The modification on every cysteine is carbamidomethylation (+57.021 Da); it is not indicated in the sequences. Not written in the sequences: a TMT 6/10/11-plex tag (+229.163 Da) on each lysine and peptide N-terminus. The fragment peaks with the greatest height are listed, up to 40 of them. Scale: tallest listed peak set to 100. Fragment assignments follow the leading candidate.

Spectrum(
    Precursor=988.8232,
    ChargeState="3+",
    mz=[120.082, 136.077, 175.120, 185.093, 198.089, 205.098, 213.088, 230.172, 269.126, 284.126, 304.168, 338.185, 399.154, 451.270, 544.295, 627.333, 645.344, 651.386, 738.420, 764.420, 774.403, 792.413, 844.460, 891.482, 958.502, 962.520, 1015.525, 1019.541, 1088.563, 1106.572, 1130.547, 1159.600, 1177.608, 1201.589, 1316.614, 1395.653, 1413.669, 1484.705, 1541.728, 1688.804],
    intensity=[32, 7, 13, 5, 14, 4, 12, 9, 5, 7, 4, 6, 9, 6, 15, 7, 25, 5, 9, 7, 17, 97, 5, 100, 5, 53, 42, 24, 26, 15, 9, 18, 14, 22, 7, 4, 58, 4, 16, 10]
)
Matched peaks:
175.12 → y1 +R
338.19 → y2 +Y
451.27 → y3 +L
651.39 → y5 +SI
738.42 → y6 +S
958.50 → y8 +GY
1015.53 → y9 +G
1130.55 → y10 +D
1201.59 → y11 +A
1316.61 → y12 +D
1413.67 → y13 +P
1484.71 → y14 +A
1541.73 → y15 +G
1688.80 → y16 +F
544.30 → b4
645.34 → b5 +T
792.41 → b6 +F
891.48 → b7 +V
962.52 → b8 +A
1019.54 → b9 +G
1106.57 → b10 +S
1177.61 → b11 +A
1395.65 → y13-18
627.33 → b5-18
774.40 → b6-18
1088.56 → b10-18
1159.60 → b11-18
764.42 → a6
185.09 → internal PD-28
205.10 → internal FG
213.09 → internal PD
284.13 → internal APD
304.17 → internal VFG
399.15 → internal PDAD
120.08 → immonium F
136.08 → immonium Y
230.17 → intact tag
Peptide matches: {"AGADTFVAGSAVFGAPDADGGYSSILYR": "high, 99%"}
Molecular formula: C130[13C]4H199N32[15N]O43
Precursor mass error: -0.9 ppm
Share of listed intensity explained: 97%
Cleavages seen: 22 of 27
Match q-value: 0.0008
Observed mass: 2963.448 Da
Order not shown by the fragments: A1-D4, G21-Y22, S24-I25

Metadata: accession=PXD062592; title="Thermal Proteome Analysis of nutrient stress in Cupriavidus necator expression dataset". Sample origin: Cupriavidus necator H16. Digestion protease: trypsin. Note that the instrument was Q Exactive. Peaks come from MaxQuant's processed lists, in which most multiply charged fragments are given as 1+.